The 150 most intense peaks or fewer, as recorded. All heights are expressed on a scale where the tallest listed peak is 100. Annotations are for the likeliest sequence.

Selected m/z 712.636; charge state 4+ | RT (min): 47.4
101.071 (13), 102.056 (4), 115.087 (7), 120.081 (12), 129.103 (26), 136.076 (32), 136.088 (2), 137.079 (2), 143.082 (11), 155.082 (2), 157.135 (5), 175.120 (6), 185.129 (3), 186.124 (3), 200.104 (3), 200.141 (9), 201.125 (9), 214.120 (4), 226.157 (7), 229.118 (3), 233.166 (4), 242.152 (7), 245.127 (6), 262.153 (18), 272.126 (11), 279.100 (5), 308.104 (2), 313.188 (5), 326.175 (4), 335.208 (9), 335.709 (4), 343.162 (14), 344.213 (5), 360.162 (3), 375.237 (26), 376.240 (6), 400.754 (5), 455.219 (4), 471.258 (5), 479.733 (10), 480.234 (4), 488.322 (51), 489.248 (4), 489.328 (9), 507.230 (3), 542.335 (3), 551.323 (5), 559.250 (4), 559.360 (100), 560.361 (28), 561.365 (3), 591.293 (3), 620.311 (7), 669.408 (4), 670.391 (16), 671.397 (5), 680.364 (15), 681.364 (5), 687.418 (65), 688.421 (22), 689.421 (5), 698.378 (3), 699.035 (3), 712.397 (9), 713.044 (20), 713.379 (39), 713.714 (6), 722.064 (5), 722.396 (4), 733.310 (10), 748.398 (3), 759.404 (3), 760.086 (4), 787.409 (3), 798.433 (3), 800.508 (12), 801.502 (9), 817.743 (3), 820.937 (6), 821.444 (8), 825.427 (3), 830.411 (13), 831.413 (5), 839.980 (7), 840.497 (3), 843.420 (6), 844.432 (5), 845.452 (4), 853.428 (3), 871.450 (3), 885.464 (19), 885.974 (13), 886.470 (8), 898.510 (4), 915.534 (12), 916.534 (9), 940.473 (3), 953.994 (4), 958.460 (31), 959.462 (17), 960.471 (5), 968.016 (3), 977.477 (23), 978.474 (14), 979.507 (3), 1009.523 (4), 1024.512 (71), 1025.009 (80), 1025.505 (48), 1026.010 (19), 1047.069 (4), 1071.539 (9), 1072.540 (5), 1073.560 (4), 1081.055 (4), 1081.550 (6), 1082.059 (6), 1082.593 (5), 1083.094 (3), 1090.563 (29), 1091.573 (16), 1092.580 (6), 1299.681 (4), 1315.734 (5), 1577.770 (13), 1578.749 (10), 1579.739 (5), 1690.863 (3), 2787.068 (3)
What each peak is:
* 559.360 = y5
* 1025.009 = b18^2 iso1
* 1024.512 = b18^2
* 687.418 = y6
* 488.322 = y4
* 1025.505 = b18^2 iso2
* 136.076 = Imm-Y
* 1090.563 = b10
* 560.361 = y5 iso1
* 375.237 = y3
* 977.477 = b9
* 688.421 = y6 iso1
* 1026.010 = b18^2 iso3
* 885.464 = b16^2
* 262.153 = y2
* 1091.573 = b10 iso1
* 670.391 = y6-NH3
* 680.364 = int. PKPLDE
* 343.162 = b4
* 978.474 = b9 iso1
* 101.071 = Imm-Q
* 830.411 = b8
* 120.081 = Imm-F
* 915.534 = y8
* 800.508 = y7
* 272.126 = b3
* 143.082 = b2
* 733.310 = int. PLDEYD
* 335.208 = y6-H2O^2
* 489.328 = y4 iso1
* 201.125 = int. LS
* 916.534 = y8 iso1
* 200.141 = int. AK
* 821.444 = b15^2 iso1
* 226.157 = int. KP
* 242.152 = int. LQ
* 115.087 = a2
* 620.311 = int. PFDFL
* 820.937 = b15^2
* 1092.580 = b10 iso2
* 175.120 = y1
* 1082.059 = b19^2 iso2
* 245.127 = y2-NH3
* 376.240 = y3 iso1
* 1081.550 = b19^2 iso1
* 671.397 = y6-NH3 iso1
* 831.413 = b8 iso1
* 400.754 = y7^2
* 279.100 = int. YD
* 344.213 = y6^2
* 681.364 = int. PKPLDE iso1
* 551.323 = int. PKPLD
* 157.135 = int. AL-CO
* 689.421 = y6 iso2
* 471.258 = b5
* 313.188 = int. LQA
* 489.248 = b9^2
* 898.510 = y8-NH3
* 326.175 = int. PLD
* 669.408 = y6-H2O
* 1081.055 = b19^2
* 102.056 = Imm-E
* 335.709 = y6-H2O^2 iso1
* 455.219 = int. PLDE
* 561.365 = y5 iso2
* 200.104 = int. QA
* 542.335 = y5-NH3
* 507.230 = int. PFDF
* 229.118 = int. LD
* 787.409 = b21^3
* 698.378 = b13-NH3^2
* 185.129 = int. AL
* 137.079 = Imm-Y iso1
Proposed peptide: AAEAKPFDFLPKPLDEYDLQALLSR
Posterior probability: 0.99
Modified residues: none | Calculated mass: 2846.4854 Da | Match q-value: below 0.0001 | Order taken from the database: P6-D8, P11-D15

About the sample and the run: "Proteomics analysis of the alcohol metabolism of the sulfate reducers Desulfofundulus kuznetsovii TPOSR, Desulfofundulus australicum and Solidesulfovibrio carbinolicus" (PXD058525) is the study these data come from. Mid-exponential cells pelleted, sonicated, reduced (DTT), urea-denatured, acrylamide-alkylated, protein aggregation capture on magnetic beads, on-bead trypsin digestion, C8 cleanup; label-free nLC-MS/MS on Orbitrap Exploris 480. Conditions of this sample: material: cells; genotype: wild type; treatment: electron donor: methanol; dose: 20 mM; medium: sulfate basal medium with cobalt and vitamin B12; time: mid-exponential phase. The proteins had been digested by trypsin. The measurements used Orbitrap Exploris 480 as the mass spectrometer and HCD for fragmentation.